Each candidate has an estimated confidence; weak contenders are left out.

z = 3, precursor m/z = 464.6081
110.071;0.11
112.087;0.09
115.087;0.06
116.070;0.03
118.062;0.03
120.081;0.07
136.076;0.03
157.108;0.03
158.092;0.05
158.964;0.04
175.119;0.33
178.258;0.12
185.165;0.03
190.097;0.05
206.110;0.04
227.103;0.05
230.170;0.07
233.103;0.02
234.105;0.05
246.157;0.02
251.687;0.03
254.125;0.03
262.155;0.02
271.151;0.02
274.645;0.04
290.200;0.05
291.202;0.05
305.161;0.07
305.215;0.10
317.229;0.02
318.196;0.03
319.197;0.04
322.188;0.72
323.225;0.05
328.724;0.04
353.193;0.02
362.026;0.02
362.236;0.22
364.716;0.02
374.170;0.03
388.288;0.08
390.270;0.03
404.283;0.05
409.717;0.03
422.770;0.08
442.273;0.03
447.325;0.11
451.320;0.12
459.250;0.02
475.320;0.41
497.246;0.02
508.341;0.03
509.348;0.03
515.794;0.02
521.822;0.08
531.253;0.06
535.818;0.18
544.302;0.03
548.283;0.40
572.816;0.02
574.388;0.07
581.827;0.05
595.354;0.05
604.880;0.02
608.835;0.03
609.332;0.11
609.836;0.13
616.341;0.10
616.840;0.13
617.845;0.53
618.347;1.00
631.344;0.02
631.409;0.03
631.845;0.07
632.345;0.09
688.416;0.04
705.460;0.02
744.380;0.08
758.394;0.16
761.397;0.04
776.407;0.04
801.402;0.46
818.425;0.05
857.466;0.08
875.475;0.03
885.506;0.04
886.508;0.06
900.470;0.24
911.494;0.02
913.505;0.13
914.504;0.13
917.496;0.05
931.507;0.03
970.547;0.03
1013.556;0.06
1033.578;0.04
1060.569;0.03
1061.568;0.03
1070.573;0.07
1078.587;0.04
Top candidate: [+304.2071]-GLVGGRPEFR
Estimated confidence: near certain
Modifications: a TMTpro tag on the N-terminus | Chemical formula: C56[13C]7H103N17[15N]2O16 | Mass error: +1.4 ppm | Explained intensity: 45% | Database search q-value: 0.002 | Protein match: Basement membrane-specific heparan sulfate proteoglycan core protein (Hspg2, Q05793) | Position in protein: 3045-3054 | Organism: Mus musculus | Order not fixed by the main ion series: G5-R6, P7-E8
Assignments: y2+ 322.188; y7-NH3+ 801.402; b2+ 475.320; y4+ 548.283; y1+ 175.119; y8-NH3+ 900.470; b1+ 362.236; b8++ 535.818; a2+ 447.325; cleaved tag 305.215; R-NH3 immonium 112.087; y6-NH3+ 744.380; b6++ 422.770; y2-NH3+ 305.161; b3+ 574.388; F immonium 120.081; y9-NH3+ 1013.556; y4-NH3+ 531.253; y1-NH3+ 158.092; int PE 227.103; y7+ 818.425; y8+ 917.496; y4++ 274.645; b4+ 631.409; int PEF 374.170; y1-H2O+ 157.108; y7++ 409.717; int GGR 271.151; y8++ 459.250; y9++ 515.794

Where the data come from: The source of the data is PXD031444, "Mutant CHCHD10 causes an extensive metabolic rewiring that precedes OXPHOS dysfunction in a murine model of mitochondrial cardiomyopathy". The sample material stems from Mus musculus. The sample: material: heart. Digested with trypsin. Spectra were recorded on Orbitrap Fusion Lumos using HCD fragmentation.